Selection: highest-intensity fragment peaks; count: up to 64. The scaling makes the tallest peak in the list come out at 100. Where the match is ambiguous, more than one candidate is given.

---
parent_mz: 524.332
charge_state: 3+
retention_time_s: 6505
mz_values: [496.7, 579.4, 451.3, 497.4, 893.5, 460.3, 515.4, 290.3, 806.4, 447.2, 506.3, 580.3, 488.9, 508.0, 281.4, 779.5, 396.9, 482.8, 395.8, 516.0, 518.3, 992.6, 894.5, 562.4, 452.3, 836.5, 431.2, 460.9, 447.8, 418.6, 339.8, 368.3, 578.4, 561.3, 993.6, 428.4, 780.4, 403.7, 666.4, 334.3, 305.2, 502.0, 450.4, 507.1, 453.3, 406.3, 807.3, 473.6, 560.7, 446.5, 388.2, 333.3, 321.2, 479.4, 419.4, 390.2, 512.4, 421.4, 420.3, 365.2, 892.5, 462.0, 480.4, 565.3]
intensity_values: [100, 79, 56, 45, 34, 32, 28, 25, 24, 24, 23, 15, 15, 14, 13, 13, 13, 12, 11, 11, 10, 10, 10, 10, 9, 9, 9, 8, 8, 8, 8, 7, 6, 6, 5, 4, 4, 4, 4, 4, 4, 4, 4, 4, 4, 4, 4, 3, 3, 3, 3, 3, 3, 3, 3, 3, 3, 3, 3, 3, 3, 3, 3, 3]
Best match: [TMTpro]-LFTIGGVQK[TMTpro] (confidence 0.99)
PTMs: a TMTpro tag on the N-terminus and a TMTpro tag on K9
Formula: C61[13C]14H125N13[15N]4O18
Calculated monoisotopic mass: 1569.9740 Da
Measured neutral mass: 1569.974 Da
Assigned peaks: y1 +K[TMTpro] = 451.3, y2 +Q = 579.4, y2++ = 290.3, y4++ +GV = 368.3, y5++ +G = 396.9, b2 +[TMTpro]-LF = 565.3, b3 +T = 666.4, b4 +I = 779.5, b5 +G = 836.5, b6 +G = 893.5, b6++ = 447.2, b7 +V = 992.6, b7++ = 496.7, y2-NH3 = 562.4, precursor-H2O+++ = 518.3, y1 isotope = 452.3, y2 isotope = 580.3, b4 isotope = 780.4, b6 isotope = 894.5, b7 isotope = 993.6

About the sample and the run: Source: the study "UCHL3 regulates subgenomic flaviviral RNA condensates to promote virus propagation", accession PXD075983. The sample was prepared from Homo sapiens. Sample details: strain: HEK293; material: streptavidin pulldown of cell lysate; extract: biotinylated proteins (BASU proximity labelling, streptavidin enrichment); mixed conditions: ZIKV sfRNA-BoxB or control RNA motif, Zika virus or mock infection. Protein digestion was performed with trypsin. MS/MS on Q Exactive HF, fragmentation by CID. Fragment masses are of low resolution, good to about 0.5 m/z.